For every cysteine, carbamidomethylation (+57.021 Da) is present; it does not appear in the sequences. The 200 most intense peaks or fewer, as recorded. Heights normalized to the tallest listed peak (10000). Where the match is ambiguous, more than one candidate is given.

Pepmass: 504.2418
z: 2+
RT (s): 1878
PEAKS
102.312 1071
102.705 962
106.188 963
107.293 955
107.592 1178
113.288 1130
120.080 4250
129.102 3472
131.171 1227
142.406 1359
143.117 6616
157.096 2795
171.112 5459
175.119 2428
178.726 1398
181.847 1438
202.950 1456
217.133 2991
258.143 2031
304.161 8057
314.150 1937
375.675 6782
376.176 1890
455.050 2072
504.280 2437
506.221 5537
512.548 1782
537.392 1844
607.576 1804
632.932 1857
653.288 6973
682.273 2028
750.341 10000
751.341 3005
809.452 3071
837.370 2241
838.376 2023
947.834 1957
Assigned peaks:
y1: 175.119
y2: 304.161
y4: 506.221
y5: 653.288
y6: 750.341
y6^2: 375.675
y7: 837.370
b2: 171.112
b3: 258.143
a2: 143.117
imm. F: 120.080
y6^2 isotope: 376.176
y6 isotope: 751.341
y7 isotope: 838.376
What it could be:
#1 GLSPFSDER | 99%
Molecular formula: C43H66N12O16
Residues the ladder does not order: G1-L2, S6-D7

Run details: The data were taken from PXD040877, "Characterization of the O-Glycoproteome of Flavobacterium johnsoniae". This one is from Flavobacterium johnsoniae UW101. Experimental condition: strain: UW101; extract: SDS-PAGE gel bands, trypsin digest. Cleaved with trypsin. These spectra were measured on Orbitrap Fusion Lumos.